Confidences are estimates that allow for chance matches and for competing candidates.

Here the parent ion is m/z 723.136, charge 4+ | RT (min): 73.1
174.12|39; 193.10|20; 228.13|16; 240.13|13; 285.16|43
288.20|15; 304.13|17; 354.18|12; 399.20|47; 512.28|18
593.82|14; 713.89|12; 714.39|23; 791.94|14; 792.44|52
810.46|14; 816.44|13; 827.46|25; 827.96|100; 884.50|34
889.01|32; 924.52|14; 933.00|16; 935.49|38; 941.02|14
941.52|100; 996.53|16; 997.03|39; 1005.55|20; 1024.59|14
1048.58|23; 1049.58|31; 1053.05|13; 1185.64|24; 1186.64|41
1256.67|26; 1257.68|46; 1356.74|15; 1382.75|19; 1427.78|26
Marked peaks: 288.20 [y2 +LR], 996.53 [y17++], 1053.05 [y18++ +L]
Possible identities:
* VAMAALEVLQEEKLAENAFKMGDLLR	0.60

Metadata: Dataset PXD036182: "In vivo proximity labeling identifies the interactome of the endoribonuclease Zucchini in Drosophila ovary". This one is from Drosophila melanogaster. TurboID proximity labeling in Drosophila ovaries was used to map the proximal proteome of the piRNA biogenesis endoribonuclease Zucchini (Zuc). Biotinylated peptides from ovaries expressing Zuc-TurboID were compared with a control TurboID construct, here a nuclear export signal (NES) TurboID. Recorded for this sample: material: ovary; genotype: transgenic Zucchini-TurboID; treatment: bait: Zucchini-TurboID; extract: streptavidin-enriched biotinylated peptides. The proteins were cleaved with trypsin. MS instrument: Orbitrap Eclipse | fragmentation: HCD.